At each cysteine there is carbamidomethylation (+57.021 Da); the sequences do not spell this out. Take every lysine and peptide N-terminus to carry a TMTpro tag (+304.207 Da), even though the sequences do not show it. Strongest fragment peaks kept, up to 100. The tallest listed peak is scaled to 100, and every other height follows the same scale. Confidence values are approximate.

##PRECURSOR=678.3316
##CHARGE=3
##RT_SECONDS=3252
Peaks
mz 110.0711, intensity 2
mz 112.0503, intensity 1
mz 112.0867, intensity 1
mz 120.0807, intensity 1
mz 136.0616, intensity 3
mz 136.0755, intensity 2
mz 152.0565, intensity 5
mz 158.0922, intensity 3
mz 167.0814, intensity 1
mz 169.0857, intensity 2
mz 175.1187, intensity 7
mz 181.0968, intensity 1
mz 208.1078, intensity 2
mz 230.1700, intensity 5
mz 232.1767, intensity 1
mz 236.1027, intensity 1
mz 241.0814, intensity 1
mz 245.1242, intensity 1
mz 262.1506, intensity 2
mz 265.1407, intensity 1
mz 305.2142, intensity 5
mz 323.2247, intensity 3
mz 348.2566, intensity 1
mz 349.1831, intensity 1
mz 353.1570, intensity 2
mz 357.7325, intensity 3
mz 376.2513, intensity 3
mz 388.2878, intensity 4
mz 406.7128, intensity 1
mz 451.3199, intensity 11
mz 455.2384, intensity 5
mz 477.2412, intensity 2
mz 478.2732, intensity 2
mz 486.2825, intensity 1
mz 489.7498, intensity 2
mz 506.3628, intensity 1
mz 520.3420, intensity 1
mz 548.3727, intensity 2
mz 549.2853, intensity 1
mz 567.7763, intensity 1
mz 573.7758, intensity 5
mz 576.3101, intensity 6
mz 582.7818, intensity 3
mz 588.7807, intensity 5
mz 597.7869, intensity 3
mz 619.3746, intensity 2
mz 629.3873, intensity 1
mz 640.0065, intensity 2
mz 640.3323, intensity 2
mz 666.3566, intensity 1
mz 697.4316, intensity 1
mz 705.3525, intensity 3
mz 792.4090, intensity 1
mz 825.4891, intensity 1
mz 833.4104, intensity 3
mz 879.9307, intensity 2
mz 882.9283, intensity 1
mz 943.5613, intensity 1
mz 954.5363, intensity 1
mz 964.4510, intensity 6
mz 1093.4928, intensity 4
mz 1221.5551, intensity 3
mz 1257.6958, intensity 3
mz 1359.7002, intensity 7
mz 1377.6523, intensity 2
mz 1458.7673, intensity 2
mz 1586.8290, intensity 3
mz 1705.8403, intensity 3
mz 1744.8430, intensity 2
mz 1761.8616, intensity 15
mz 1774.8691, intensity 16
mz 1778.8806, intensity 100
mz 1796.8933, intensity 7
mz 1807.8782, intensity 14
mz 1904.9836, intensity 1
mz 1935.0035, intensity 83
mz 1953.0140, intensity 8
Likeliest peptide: ALS[+79.9663]RQEMQEVQSSR (prob. 99%)
Formula: C73[13C]7H139N24[15N]2O31PS | Intensity explained: 17% | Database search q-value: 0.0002 | From protein: Heterogeneous nuclear ribonucleoproteins A2/B1 (Hnrnpa2b1, O88569) | Protein positions: 187-200 | Species: Mus musculus | Neutral mass: 2031.973 Da | Residues the ladder does not order: L2-S3
Fragment ions: 112.0867: imm. R-NH3, 158.0922: y1-NH3, 175.1187: y1, 245.1242: y2-NH3, 262.1506: y2, 305.2142: intact tag, 348.2566: a1, 349.1831: y3, 357.7325: b4-H3PO4^2+, 376.2513: b1, 477.2412: y4, 486.2825: b6-H3PO4^2+, 576.3101: y5, 705.3525: y6, 833.4104: y7, 964.4510: y8, 1093.4928: y9, 1221.5551: y10, 1359.7002: b9-H3PO4, 1377.6523: y11, 1458.7673: b10-H3PO4, 1586.8290: b11-H3PO4

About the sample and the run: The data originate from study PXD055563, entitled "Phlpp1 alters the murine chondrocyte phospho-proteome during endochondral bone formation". The sample material stems from Mus musculus. Sample conditions: material: chondrocytes; extract: phosphopeptide enriched (Fe-NTA); fraction: 10. Proteins were cut into peptides with trypsin. Measurements were performed with Orbitrap Fusion Lumos as the instrument.